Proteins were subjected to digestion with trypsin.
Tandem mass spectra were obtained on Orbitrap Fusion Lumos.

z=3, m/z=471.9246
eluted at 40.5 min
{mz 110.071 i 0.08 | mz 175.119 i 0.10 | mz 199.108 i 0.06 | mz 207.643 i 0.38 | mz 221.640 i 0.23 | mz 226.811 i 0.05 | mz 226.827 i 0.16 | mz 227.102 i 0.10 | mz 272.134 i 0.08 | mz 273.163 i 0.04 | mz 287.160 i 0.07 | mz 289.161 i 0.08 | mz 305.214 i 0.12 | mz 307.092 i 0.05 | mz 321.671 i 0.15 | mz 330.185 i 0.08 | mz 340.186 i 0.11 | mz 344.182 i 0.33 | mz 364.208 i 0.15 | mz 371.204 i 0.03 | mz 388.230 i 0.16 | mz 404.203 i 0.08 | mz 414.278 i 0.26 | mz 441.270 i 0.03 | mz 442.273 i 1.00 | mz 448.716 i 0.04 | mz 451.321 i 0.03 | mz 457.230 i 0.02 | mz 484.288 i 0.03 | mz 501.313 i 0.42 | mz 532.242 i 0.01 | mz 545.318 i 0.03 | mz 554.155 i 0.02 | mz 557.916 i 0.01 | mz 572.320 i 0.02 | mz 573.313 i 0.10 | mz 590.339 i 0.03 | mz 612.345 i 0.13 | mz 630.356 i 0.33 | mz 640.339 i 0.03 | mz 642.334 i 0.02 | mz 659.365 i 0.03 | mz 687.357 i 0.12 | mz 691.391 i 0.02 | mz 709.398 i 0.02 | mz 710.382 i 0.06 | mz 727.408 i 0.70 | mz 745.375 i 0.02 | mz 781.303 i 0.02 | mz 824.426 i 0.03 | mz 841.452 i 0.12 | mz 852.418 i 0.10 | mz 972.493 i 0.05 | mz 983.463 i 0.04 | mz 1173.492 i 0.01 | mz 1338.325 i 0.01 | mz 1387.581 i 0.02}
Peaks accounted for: 175.119 (y1 +R); 289.161 (y2 +N); 388.230 (y3 +V); 501.313 (y4 +L); 630.356 (y5 +E); 727.408 (y6 +P); 364.208 (y6++); 841.452 (y7 +N); 972.493 (y8 +M); 442.273 (b1 +(tmtpro)-H); 221.640 (b1++); 573.313 (b2 +M); 287.160 (b2++); 687.357 (b3 +N); 344.182 (b3++); 457.230 (b5++ +PE); 272.134 (y2-NH3); 371.204 (y3-NH3); 484.288 (y4-NH3); 612.345 (y5-H2O); 709.398 (y6-H2O); 710.382 (y6-NH3); 824.426 (y7-NH3); 448.716 (b5-NH3++); 414.278 (a1); 545.318 (a2); 659.365 (a3); 199.108 (int(PE-CO)); 227.102 (int(PE)); 340.186 (int(PEL)); 110.071 (imm H); 305.214 (whole tag)
Best match: (tmtpro)-HMNPELVNR (99%)
Modified residues: a TMTpro tag on the N-terminus | Molecular formula: C54[13C]7H101N17[15N]2O17S | Calculated mass: 1412.7519 Da | Precursor mass error: +0.0 ppm | Bond coverage: 8 of 8 | Order taken from the database: none